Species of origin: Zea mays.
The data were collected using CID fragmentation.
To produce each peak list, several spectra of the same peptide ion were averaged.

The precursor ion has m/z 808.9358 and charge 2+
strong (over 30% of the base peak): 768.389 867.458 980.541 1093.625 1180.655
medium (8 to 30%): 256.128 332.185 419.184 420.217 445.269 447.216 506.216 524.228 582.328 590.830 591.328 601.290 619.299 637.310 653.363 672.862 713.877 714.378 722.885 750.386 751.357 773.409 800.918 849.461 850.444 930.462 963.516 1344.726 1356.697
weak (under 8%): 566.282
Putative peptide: ATTYSLLVDAHLANK - 0.99
Elemental formula: C72H117N19O23
Calculated monoisotopic mass: 1615.8570 Da
Intensity explained: 87%
Backbone bonds with an ion: 12 of 14
Annotation:
- 867.458: y8
- 980.541: y9
- 768.389: y7
- 1180.655: y11
- 1093.625: y10
- 619.299: b6-H2O
- 256.128: b3-H2O
- 750.386: b7
- 653.363: y6
- 524.228: b5
- 714.378: y13-NH3²⁺
- 506.216: b5-H2O
- 637.310: b6
- 582.328: y5
- 722.885: y13²⁺
- 591.328: y11²⁺ 13C
- 751.357: y7-NH3
- 713.877: y13-H2O²⁺
- 590.830: y11²⁺
- 445.269: y4
- 332.185: y3
- 849.461: b8
- 773.409: y14²⁺
- 963.516: y9-NH3
- 419.184: b4-H2O
- 1356.697: b13